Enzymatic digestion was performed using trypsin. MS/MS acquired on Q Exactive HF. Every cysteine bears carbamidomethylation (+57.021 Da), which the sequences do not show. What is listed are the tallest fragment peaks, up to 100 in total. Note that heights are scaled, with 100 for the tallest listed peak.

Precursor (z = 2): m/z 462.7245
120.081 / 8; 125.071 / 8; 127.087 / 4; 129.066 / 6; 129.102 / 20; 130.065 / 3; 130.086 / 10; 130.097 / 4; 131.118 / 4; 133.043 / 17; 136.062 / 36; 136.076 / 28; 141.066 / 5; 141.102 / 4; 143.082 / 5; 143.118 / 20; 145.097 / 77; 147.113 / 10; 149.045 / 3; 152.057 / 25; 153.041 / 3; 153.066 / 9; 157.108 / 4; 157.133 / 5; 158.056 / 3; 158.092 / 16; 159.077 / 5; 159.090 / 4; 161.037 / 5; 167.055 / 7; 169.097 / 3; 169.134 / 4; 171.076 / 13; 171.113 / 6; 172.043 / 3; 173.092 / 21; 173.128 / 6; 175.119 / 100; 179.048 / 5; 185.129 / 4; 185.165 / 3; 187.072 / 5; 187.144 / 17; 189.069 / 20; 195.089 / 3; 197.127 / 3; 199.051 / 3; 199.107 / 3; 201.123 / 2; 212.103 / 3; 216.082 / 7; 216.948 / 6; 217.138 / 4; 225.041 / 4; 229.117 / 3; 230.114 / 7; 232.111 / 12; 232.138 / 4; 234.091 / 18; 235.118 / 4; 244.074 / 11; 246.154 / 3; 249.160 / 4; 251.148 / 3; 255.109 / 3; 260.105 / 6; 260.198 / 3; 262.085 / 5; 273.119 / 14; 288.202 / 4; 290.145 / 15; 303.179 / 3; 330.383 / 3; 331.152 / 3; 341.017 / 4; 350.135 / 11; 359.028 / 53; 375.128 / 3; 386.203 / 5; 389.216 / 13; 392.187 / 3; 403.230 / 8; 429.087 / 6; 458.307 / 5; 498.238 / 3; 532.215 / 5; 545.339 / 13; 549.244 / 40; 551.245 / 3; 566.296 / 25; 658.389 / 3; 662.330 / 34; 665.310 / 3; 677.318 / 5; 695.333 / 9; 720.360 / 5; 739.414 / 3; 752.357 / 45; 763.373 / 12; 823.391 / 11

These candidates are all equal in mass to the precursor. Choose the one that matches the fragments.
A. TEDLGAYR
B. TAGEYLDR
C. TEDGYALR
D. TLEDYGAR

B - TAGEYLDR. Counting the matched b and y ions gives 2 for A, 9 for B, 3 for C and 4 for D.

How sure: 99%
Assigned peaks: {"y1": 175.119, "a2": 145.097, "y6": 752.357, "Y immonium": 136.076, "y4": 566.296, "b2": 173.092, "y1-17": 158.092, "y2": 290.145, "y2-17": 273.119, "int. GEY": 350.135, "y7": 823.391, "y5": 695.333, "y3": 403.230, "b3": 230.114, "y3-17": 386.203, "y5-18": 677.318, "y1-18": 157.108, "b3-18": 212.103}
Likely also present: CTLCVDR (2+, m/z 462.21): b2 262.085, y3 389.216, y4 549.244, y5 662.330, y6 763.373